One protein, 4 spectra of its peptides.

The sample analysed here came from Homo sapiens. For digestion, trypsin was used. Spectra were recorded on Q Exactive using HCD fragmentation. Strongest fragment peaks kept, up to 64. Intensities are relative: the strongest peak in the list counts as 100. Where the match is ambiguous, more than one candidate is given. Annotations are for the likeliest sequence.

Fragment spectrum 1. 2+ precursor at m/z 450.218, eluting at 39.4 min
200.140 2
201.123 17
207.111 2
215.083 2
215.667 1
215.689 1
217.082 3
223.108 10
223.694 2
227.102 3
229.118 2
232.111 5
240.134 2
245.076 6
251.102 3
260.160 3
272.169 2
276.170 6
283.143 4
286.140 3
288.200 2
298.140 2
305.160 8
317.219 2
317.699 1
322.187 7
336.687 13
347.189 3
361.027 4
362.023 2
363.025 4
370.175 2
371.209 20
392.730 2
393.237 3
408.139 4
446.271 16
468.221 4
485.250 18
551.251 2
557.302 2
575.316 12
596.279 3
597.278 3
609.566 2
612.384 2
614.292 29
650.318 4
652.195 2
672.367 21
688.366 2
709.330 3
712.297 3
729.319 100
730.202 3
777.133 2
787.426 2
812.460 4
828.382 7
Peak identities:
| m/z | ion |
|---|---|
| 322.187 | y2 |
| 485.250 | y3 |
| 614.292 | y4 |
| 729.319 | y5 |
| 828.382 | y6 |
| 286.140 | b3 |
| 305.160 | y2-NH3 |
| 468.221 | y3-NH3 |
| 596.279 | y4-H2O |
| 712.297 | y5-NH3 |
| 217.082 | int(DE-CO) |
| 245.076 | int(DE) |
| 408.139 | int(DEY) |
Possible peptides:
- AVDEYFR (0.99)

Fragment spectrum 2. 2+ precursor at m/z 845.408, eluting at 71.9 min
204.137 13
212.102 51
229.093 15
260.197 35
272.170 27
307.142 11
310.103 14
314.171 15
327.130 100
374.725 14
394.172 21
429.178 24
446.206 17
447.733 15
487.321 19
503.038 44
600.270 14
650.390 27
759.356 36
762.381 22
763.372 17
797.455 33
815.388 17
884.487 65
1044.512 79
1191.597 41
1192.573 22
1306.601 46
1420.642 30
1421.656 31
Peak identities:
| m/z | ion |
|---|---|
| 260.197 | y2 |
| 487.321 | y4 |
| 650.390 | y5 |
| 797.455 | y6 |
| 884.487 | y7 |
| 1044.512 | y8 |
| 1191.597 | y9 |
| 1306.601 | y10 |
| 1420.642 | y11 |
| 759.356 | y12^2 |
| 212.102 | int(PN) |
| 327.130 | int(PND) |
| 1421.656 | y11+i |
Possible peptides:
- ATPNDFC[Carbamidomethyl]SFYNILK (0.99)

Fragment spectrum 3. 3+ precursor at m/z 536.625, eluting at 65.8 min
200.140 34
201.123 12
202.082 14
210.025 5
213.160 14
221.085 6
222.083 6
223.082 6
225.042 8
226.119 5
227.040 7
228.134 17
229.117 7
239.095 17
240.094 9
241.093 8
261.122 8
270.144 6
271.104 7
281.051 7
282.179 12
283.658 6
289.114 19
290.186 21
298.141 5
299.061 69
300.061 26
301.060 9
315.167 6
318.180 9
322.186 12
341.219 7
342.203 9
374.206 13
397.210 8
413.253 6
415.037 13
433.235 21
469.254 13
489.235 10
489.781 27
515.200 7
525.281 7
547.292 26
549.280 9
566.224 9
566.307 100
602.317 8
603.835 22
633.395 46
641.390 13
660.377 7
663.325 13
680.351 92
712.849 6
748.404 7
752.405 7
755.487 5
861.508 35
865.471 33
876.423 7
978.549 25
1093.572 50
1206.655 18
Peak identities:
| m/z | ion |
|---|---|
| 322.186 | y2 |
| 469.254 | y3 |
| 566.307 | y4 |
| 283.658 | y4^2 |
| 680.351 | y5 |
| 865.471 | y6 |
| 433.235 | y6^2 |
| 978.549 | y7 |
| 489.781 | y7^2 |
| 1093.572 | y8 |
| 547.292 | y8^2 |
| 1206.655 | y9 |
| 603.835 | y9^2 |
| 660.377 | y10^2 |
| 289.114 | b3 |
| 549.280 | y4-NH3 |
| 663.325 | y5-NH3 |
| 752.405 | y12-NH3^2 |
| 271.104 | b3-H2O |
| 261.122 | a3 |
| 200.140 | int(NL-CO) |
| 201.123 | int(LD-CO) |
| 202.082 | int(SN) |
| 228.134 | int(NL) |
| 229.117 | int(LD) |
| 315.167 | int(SNL) |
| 341.219 | int(NLL) |
| 342.203 | int(LLD) |
| 413.253 | int(LK[Carbamidomethyl]N) |
Possible peptides:
- SSNLLDLK[Carbamidomethyl]NPFFR (0.90)

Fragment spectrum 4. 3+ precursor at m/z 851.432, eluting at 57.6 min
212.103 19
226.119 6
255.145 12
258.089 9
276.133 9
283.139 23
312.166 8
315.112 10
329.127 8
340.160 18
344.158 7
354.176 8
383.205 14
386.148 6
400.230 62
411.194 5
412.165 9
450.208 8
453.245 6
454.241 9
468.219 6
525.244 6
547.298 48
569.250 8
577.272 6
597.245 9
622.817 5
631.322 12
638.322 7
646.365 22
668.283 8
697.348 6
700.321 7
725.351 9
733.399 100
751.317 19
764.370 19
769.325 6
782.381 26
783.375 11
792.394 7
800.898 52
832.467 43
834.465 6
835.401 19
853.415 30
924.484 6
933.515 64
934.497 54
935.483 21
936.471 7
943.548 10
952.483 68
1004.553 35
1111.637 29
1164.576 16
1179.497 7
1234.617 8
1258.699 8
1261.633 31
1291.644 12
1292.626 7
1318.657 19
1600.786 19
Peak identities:
| m/z | ion |
|---|---|
| 400.230 | y4 |
| 547.298 | y5 |
| 646.365 | y6 |
| 733.399 | y7 |
| 832.467 | y8 |
| 933.515 | y9 |
| 1004.553 | y10 |
| 1164.576 | y11 |
| 1261.633 | y12 |
| 631.322 | y12^2 |
| 1318.657 | y13 |
| 1600.786 | y17 |
| 800.898 | y17^2 |
| 453.245 | b6 |
| 638.322 | b9 |
| 782.381 | b11 |
| 853.415 | b12 |
| 952.483 | b13 |
| 1234.617 | b17 |
| 1291.644 | b18 |
| 383.205 | y4-NH3 |
| 764.370 | b11-H2O |
| 835.401 | b12-H2O |
| 924.484 | a13 |
| 212.103 | int(GPG) |
| 226.119 | int(PGA) |
| 258.089 | int(PC[Carbamidomethyl]) |
| 283.139 | int(GPGA) |
| 315.112 | int(GPC[Carbamidomethyl]) |
| 329.127 | int(PC[Carbamidomethyl]A) |
| 340.160 | int(PGAGG) |
| 386.148 | int(AGPC[Carbamidomethyl]) |
Possible peptides:
- AVGPGAGGAGSAVPGGAGPC[Carbamidomethyl]ATVSVFPGAR (0.99)

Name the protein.
Histone-arginine methyltransferase CARM1 (CARM1, Q86X55).

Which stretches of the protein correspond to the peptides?
AVGPGAGGAGSAVPGGAGPCATVSVFPGAR (7-36), ATPNDFCSFYNILK (112-125), AVDEYFR (330-336), SSNLLDLKNPFFR (463-475).

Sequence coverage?
11% (64 of 608 residues).